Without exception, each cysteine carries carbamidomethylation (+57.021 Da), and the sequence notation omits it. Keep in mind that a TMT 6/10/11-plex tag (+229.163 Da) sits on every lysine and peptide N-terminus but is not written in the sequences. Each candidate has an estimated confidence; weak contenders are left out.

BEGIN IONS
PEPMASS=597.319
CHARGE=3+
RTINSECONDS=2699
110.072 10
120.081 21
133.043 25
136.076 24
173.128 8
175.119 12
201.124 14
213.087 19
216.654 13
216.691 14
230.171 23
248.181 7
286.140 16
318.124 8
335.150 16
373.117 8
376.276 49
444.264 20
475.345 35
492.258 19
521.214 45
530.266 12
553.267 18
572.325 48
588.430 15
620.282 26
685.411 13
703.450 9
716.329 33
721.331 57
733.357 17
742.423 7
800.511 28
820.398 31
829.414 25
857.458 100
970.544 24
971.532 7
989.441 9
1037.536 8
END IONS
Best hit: DVQIGDIVTVGECR 99%
Mods: only the fixed ones; Molecular formula: C72[13C]4H129N20[15N]O26S; Calculated monoisotopic mass: 1788.9243 Da; Share of listed intensity explained: 57%; Backbone bonds with an ion: 11 of 13; Residues the ladder does not order: D1-V2, G11-E12
Peak labels: y1 175.119 | y2 335.150 | y4 521.214 | y5 620.282 | y6 721.331 | y7 820.398 | y10++ 553.267 | b2 444.264 | b3 572.325 | b4 685.411 | b5 742.423 | b6 857.458 | b7 970.544 | y2-NH3 318.124 | int VT-CO 173.128 | int VT 201.124 | int IGD 286.140 | immonium C(cam) 133.043 | intact tag 230.171

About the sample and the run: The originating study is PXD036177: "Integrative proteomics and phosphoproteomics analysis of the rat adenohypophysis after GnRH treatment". Sample origin: Rattus norvegicus. Sample conditions: material: adenohypophysis; multiplexed conditions: negative control and GnRH (gonadorelin) treated. The protein sample was treated with trypsin for digestion. MS/MS on Q Exactive HF, fragmentation by HCD.